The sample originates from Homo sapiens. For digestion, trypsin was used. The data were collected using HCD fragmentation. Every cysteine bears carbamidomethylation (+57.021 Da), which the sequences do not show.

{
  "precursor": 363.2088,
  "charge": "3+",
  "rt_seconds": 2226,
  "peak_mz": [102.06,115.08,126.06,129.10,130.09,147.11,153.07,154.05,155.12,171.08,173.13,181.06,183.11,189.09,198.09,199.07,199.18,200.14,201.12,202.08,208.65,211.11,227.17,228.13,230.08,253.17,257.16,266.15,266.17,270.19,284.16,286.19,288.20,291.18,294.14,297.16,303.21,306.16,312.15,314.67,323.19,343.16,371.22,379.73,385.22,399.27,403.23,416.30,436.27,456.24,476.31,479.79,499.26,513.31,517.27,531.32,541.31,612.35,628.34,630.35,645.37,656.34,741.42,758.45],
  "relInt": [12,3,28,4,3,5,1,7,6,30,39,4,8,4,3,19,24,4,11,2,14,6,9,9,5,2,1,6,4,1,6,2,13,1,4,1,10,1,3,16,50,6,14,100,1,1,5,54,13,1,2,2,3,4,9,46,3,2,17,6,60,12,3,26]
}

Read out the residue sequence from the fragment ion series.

The precursor m/z of 363.2088 at charge 3+ translates to a neutral mass of 1086.605 Da.

y series | from C-terminus | start H2O + H+ (19.018):
y1 147.11: +128.09 = K
y2 303.21: +156.10 = R
y3 416.30: +113.09 = L/I
y4 531.32: +115.02 = D
y5 645.37: +114.05 = N
y6 758.45: +113.08 = L/I
Delta mass, final y ion to intact peptide (MH+): 329.16 = residues left unassigned

What the steps support is [gap 329.16]LNDLRK; they leave the rest open. Leu and Ile weigh the same, so both are written L.

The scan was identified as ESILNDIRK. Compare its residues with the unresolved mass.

329.16 = ESI (calculated 329.159)
Its calculated mass is 1086.603 Da, and the precursor gives 1086.605.

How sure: almost certain
Fragment annotation: 102.06 is a1 | 129.10 is y1-H2O | 130.09 is y1-NH3 | 147.11 is y1 | 173.13 is internal-SI-CO | 183.11 is internal-SI-H2O | 189.09 is a2 | 199.07 is b2-H2O | 199.18 is internal-IL-CO | 200.14 is y3-NH3²⁺ | 201.12 is internal-SI | 202.08 is internal-ND-CO | 208.65 is y3²⁺ | 227.17 is internal-IL | 228.13 is internal-LN | 230.08 is internal-ND | 257.16 is y4-H2O²⁺ | 266.17 is y4²⁺ | 270.19 is internal-IR | 286.19 is y2-NH3 | 291.18 is y7³⁺ | 303.21 is y2 | 312.15 is b3-H2O | 314.67 is y5-NH3²⁺ | 323.19 is y5²⁺ | 343.16 is internal-LND | 371.22 is y6-NH3²⁺ | 379.73 is y6²⁺ | 385.22 is internal-DIR | 399.27 is y3-NH3 | 416.30 is y3 | 436.27 is y7²⁺ | 456.24 is internal-ILND | 479.79 is y8²⁺ | 499.26 is internal-NDIR | 513.31 is y4-H2O | 531.32 is y4 | 628.34 is y5-NH3 | 645.37 is y5 | 741.42 is y6-NH3 | 758.45 is y6